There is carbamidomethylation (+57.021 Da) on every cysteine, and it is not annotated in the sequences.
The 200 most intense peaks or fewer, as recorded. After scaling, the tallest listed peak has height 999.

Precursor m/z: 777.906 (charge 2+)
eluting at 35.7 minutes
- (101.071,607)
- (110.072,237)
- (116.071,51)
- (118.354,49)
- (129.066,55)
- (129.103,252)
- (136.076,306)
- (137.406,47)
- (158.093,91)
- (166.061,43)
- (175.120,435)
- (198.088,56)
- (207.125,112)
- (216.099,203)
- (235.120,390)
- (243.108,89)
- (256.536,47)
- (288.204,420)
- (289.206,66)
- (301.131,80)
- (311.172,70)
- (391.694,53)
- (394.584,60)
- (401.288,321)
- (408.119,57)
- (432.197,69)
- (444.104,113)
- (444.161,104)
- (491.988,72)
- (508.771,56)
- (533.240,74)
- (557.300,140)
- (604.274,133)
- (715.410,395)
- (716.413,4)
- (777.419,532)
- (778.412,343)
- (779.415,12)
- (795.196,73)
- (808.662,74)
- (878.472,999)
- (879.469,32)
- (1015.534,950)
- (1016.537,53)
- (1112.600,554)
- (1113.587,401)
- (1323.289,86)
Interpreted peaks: imm Q (101.07) | imm H (110.07) | imm Y (136.08) | y1-NH3 (158.09) | y1 (175.12) | internal-SQ-H2O (198.09) | internal-PH-CO (207.13) | internal-SQ (216.10) | internal-PH (235.12) | internal-QN (243.11) | y2 (288.20) | y2+i (289.21) | internal-HY (301.13) | b3-H2O (311.17) | y3 (401.29) | y6 (715.41) | y6+i (716.41) | y7 (878.47) | y7+i (879.47) | y8 (1015.53) | y8+i (1016.54) | y9 (1112.60)
Shortlist:
1) LSQNPHYAQDLIR (confident)
PTMs: none; Bonds covered: 7 of 12

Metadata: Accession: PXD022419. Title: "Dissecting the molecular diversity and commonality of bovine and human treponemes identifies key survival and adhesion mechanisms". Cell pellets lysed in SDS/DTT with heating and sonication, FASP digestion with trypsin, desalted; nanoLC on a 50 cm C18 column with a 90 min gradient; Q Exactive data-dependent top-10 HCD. Conditions of this sample: material: cell pellet. The protein sample was treated with trypsin for digestion. Analysis was carried out on Q Exactive.